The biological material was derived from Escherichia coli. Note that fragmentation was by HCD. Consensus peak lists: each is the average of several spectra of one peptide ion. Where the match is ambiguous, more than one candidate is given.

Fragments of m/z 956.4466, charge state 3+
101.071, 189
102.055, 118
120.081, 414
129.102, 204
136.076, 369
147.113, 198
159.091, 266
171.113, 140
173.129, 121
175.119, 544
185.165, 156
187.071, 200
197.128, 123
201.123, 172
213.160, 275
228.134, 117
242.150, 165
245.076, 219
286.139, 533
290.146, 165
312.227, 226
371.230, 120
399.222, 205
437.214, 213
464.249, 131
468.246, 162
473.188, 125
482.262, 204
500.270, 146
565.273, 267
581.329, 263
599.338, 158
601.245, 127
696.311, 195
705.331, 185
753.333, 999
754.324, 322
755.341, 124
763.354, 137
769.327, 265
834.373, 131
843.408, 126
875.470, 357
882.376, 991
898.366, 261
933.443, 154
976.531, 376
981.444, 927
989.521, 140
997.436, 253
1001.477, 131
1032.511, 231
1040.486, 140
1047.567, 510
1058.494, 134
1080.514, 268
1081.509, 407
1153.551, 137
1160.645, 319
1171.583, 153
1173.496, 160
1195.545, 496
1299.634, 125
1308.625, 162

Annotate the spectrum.
175.119 [y1 +R] | 290.146 [y2 +D] | 437.214 [y3 +F] | 565.273 [y4 +Q] | 769.327 [y6 +GM[+15.9949]] | 898.366 [y7 +E] | 997.436 [y8 +V] | 187.071 [b2 +EG] | 286.139 [b3 +V] | 399.222 [b4 +I] | 500.270 [b5 +T] | 599.338 [b6 +V] | 843.408 [b8 +ED] | 1001.477 [b10 +GT] | 1058.494 [b11 +G] | 1171.583 [b12 +L] | 1299.634 [b13 +Q] | 705.331 [y6-CH4SO] | 834.373 [y7-CH4SO] | 933.443 [y8-CH4SO] | 1032.511 [y9-CH4SO] | 482.262 [b5-H2O] | 581.329 [b6-H2O] | 1040.486 [b11-H2O] | 102.055 [a1] | 371.230 [a4] | 473.188 [int DELD] | 101.071 [imm Q] | 120.081 [imm F]

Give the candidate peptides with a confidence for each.
EGVITVEDGTGLQDELDVVEGM[+15.9949]QFDR (prob. 85%); else other (prob. 15%)

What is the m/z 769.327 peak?
The annotation at m/z 769.327 is y6, which stands for the last 6 residues (GMQFDR), charge 1+.

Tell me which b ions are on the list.
b2, b3, b4, b5, b6, b8, b10, b11, b12 and b13.

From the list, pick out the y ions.
y1, y2, y3, y4, y6, y7 and y8.